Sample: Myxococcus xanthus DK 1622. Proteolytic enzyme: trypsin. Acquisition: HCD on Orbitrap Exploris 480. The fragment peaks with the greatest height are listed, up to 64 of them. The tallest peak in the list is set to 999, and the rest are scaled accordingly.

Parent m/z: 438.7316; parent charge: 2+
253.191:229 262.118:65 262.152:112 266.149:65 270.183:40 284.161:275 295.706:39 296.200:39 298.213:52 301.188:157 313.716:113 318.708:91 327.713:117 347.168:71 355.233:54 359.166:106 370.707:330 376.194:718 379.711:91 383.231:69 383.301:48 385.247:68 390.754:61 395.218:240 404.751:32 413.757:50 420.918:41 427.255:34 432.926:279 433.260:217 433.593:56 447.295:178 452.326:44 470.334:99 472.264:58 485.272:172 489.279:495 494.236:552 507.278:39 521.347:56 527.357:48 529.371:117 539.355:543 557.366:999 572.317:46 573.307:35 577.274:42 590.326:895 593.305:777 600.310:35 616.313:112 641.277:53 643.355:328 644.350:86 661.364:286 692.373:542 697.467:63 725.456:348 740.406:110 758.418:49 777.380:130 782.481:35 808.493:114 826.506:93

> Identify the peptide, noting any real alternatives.
SPVVFDGR, probability 99%

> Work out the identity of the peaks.
347.168 is y3, 494.236 is y4, 593.305 is y5, 692.373 is y6, 395.218 is y7^2, 284.161 is b3, 383.231 is b4, 266.149 is b3-18, 355.233 is a4, 296.200 is PVV internal

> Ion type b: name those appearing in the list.
b3 and b4.